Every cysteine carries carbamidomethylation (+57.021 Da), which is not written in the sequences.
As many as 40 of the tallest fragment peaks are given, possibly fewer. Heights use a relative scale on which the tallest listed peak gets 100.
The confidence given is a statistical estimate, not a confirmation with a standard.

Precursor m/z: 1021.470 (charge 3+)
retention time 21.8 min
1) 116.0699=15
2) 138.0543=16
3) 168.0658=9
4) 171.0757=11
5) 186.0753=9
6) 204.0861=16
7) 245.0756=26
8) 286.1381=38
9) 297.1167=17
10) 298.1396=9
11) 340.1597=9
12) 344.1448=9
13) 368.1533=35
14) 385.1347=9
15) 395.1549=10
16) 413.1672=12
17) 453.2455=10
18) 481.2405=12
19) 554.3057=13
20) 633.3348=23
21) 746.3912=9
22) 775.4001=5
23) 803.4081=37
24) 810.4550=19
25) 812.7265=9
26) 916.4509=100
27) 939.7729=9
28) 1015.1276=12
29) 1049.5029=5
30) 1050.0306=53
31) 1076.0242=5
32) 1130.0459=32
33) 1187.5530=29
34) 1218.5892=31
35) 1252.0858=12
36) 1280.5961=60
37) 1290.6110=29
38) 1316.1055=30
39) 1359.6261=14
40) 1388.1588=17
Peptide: EDVSAGEDCGPLPEGGPEPRSDGAKPGPRE, probability 60%; else FCERCHNARQLHASHAPDHTRHLDP, probability 10%; else anything else, probability 30%
More than one peptide fits the precursor and some of the fragments.
Measured neutral mass: 3061.388 Da
Peaks accounted for for the leading candidate: y15++ 775.4001, b2 245.0756, b3 344.1448, b4-H2O 413.1672

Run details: The sample under study is from Homo sapiens. Recorded for this sample: material: urine; clinical group: healthy; extract: endogenous peptide fraction (ultrafiltrate); fraction: fraction 7-9; method: LC-MS/MS, Q Exactive. Fragmentation was carried out by HCD.